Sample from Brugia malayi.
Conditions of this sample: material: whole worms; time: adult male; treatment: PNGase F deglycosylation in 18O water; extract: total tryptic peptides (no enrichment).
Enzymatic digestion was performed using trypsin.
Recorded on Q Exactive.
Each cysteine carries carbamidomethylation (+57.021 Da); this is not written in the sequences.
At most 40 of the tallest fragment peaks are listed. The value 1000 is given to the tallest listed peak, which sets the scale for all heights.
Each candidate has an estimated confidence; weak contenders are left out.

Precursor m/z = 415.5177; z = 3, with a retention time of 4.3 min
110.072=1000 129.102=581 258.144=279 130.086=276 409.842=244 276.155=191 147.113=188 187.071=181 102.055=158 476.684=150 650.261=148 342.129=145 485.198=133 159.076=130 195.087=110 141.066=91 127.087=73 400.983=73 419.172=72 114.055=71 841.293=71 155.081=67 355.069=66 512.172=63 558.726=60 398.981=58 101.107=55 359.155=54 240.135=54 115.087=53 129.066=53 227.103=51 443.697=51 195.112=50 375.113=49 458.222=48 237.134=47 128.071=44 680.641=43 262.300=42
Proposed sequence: KDDVHGSDDEK
Match probability: 99%
Molecular formula: C49H77N15O23
Calculated mass: 1243.5317 Da
Precursor mass error: -0.3 ppm
Bonds covered: 6 of 10
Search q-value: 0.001
Organism: Brugia malayi
Precursor neutral mass: 1243.531 Da
Fragment ions: [(101.107, "a1"), (102.055, "imm. E"), (110.072, "imm. H"), (114.055, "b2-NH3^2"), (129.102, "y1-H2O"), (130.086, "y1-NH3"), (147.113, "y1"), (195.087, "internal HG"), (227.103, "b2-NH3"), (237.134, "internal VH"), (258.144, "y2-H2O"), (276.155, "y2"), (342.129, "b3-NH3"), (359.155, "b3"), (375.113, "internal GSDD"), (409.842, "prec-NH3^3"), (419.172, "b8-NH3^2"), (443.697, "y8^2"), (458.222, "b4"), (476.684, "b9-NH3^2"), (485.198, "b9^2"), (558.726, "y10^2"), (650.261, "y6")]